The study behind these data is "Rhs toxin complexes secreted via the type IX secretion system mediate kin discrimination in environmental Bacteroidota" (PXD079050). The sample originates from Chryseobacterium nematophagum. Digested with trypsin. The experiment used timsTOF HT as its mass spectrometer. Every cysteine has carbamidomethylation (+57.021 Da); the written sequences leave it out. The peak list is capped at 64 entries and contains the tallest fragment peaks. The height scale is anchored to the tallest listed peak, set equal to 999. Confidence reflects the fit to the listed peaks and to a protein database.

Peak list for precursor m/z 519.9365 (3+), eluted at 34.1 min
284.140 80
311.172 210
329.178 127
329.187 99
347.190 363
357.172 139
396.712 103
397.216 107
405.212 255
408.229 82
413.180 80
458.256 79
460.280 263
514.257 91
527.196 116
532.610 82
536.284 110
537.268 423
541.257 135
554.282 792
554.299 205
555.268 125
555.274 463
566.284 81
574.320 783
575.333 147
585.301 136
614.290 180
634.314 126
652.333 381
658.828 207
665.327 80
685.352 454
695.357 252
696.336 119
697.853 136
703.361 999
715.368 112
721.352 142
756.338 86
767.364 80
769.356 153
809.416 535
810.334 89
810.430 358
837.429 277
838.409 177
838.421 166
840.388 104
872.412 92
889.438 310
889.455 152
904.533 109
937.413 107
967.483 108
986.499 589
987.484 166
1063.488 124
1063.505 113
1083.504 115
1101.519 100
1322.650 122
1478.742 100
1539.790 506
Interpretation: QLSKDPWENIEAK, high, 99%
PTMs: none
Calculated monoisotopic mass: 1556.7835 Da
Precursor error: +2.7 ppm
Matched intensity: 50%
Cleavages seen: 10 of 12
Protein: Small ribosomal subunit protein bS1 (D1631_12990, A0A3M7L991)
Protein's organism: Chryseobacterium nematophagum
Neutral mass: 1556.788 Da
Residues the ladder does not order: E11-K13
Peak annotations: 284.140 internal-PW, 311.172 b3-H2O, 329.178 b3, 347.190 y3, 413.180 internal-PWE, 460.280 y4, 514.257 precursor-NH3³⁺, 541.257 b9-NH3²⁺, 554.299 b5-H2O, 555.274 b5-NH3, 574.320 y5, 652.333 b6-NH3, 658.828 y11²⁺, 685.352 y6-H2O, 703.361 y6, 715.368 y12²⁺, 769.356 internal-PWENIE, 837.429 b7-H2O, 838.409 b7-NH3, 872.412 y7-NH3, 889.438 y7, 986.499 y8, 1083.504 y9-H2O, 1101.519 y9, 1322.650 b11-H2O